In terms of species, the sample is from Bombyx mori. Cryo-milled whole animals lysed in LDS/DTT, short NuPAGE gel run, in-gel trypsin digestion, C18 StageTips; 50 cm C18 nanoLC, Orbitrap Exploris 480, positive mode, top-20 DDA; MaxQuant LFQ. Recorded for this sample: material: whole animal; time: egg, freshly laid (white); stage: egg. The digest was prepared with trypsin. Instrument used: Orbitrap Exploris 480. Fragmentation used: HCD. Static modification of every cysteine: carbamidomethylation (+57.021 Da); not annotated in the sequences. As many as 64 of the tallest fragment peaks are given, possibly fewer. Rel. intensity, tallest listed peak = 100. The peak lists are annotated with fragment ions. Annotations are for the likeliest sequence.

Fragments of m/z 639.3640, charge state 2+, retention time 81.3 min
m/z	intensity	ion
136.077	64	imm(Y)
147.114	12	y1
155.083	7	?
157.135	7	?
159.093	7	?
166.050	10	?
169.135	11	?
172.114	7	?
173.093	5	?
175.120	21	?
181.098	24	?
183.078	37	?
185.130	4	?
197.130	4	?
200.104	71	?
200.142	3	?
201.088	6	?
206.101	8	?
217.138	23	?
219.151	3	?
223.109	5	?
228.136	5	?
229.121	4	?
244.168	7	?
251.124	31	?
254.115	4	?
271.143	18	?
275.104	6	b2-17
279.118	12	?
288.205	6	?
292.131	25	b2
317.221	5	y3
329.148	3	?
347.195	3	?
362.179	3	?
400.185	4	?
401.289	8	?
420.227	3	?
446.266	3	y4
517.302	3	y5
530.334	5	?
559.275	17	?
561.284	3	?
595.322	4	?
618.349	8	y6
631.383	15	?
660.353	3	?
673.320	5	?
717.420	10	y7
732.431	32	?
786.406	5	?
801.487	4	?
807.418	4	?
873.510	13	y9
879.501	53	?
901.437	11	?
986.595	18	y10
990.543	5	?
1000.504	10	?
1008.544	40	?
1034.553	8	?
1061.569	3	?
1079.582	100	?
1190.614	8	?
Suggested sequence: YQLGVVTAEGIK
Conf.: 0.99
PTMs: none | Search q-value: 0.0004 | Protein match: Proteasome subunit beta (A0A8R2ALR6) | Protein's organism: Bombyx mori | Order not fixed by the main ion series: Y1-Q2, G4-V5, G10-I11
Probable co-eluting peptide: AQAEFTTEILR (2+), giving y1 = 175.120, b2 = 200.104, b3 = 271.143, y2 = 288.205, b4 = 400.185, y3 = 401.289, y4 = 530.334, y5 = 631.383, y6 = 732.431, y7 = 879.501, y8 = 1008.544, y9 = 1079.582